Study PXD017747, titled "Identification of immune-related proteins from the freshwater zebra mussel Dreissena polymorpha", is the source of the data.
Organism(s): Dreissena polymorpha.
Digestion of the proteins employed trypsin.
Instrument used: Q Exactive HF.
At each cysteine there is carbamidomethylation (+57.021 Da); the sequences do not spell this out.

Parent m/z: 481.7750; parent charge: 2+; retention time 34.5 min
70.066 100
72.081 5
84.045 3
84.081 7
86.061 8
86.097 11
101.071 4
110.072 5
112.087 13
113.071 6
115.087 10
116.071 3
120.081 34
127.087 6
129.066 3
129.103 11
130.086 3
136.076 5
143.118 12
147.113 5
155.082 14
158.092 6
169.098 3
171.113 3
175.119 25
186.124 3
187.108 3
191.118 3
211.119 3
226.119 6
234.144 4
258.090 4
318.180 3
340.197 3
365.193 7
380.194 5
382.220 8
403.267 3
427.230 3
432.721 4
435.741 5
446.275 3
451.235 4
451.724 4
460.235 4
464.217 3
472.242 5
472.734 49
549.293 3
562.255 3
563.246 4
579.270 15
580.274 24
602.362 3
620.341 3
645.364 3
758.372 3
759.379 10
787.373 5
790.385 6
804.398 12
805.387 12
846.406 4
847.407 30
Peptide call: GLFAQGAK[Carbamyl]K
How sure: outside chance, 30%
Lower-ranked matches: anything else - favoured, 70%
Observed mass: 961.535 Da
Annotation: 84.05 = immonium Q-NH3, 84.08 = immonium K-NH3, 86.10 = immonium L/I, 101.07 = immonium Q, 120.08 = immonium F, 129.10 = y1-H2O, 130.09 = y1-NH3, 143.12 = a2, 147.11 = y1, 171.11 = b2, 318.18 = b3, 446.28 = y4, 645.36 = y6